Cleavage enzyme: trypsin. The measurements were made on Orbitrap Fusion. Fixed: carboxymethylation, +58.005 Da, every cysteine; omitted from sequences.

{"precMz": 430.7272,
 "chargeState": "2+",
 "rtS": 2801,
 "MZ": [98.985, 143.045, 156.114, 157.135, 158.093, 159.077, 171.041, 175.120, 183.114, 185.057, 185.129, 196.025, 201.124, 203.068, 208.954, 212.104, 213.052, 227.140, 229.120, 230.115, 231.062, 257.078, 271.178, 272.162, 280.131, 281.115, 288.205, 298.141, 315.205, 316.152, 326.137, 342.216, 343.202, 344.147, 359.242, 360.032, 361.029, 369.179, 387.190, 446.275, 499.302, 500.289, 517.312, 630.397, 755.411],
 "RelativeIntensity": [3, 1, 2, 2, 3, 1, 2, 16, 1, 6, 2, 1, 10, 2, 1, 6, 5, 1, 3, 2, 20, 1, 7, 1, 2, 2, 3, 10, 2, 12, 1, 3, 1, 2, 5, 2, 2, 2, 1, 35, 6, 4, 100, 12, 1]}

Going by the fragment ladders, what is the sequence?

Taking the precursor at m/z 430.7272 with its charge of 2+, we get a neutral mass of 859.440 Da.

Take water plus a proton (19.018) as the start and read the y series from the C-terminus:
y1 175.120: +156.102 = R
y2 288.205: +113.085 = L/I
y3 359.242: +71.037 = A
y4 446.275: +87.033 = S
y5 517.312: +71.037 = A
y6 630.397: +113.085 = L/I
Last y -> MH+ (whole peptide): 230.05 = a mass that would fit D + D

b series (read from the N-terminus; start 1.007, a proton):
b2 231.062: +230.055 = a mass that would fit D + D
b3 344.147: +113.085 = L/I

Together the steps give [gap 230.055]LASALR, with each open stretch written as its mass. Mass does not tell L from I, so L stands for either.

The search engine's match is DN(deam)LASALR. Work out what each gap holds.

DN(deam) accounts for the 230.055 gap (calc. 230.054).
Total: 859.440 Da calculated, 859.440 Da from the precursor.

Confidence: 98%
Interpreted peaks:
- 517.312: y5
- 446.275: y4
- 231.062: b2
- 175.120: y1
- 316.152: a3
- 630.397: y6
- 201.124: internal N(deam)L-CO
- 271.178: y2-NH3
- 212.104: internal ASA-H2O
- 499.302: y5-H2O
- 359.242: y3
- 213.052: b2-H2O
- 500.289: y5-NH3
- 342.216: y3-NH3
- 158.093: y1-NH3
- 288.205: y2
- 229.120: internal N(deam)L
- 344.147: b3
- 157.135: internal LA-CO
- 230.115: internal ASA
- 185.129: internal LA
- 203.068: a2
- 343.202: internal LASA
- 326.137: b3-H2O
- 387.190: internal N(deam)LAS
- 159.077: internal AS
- 272.162: internal LAS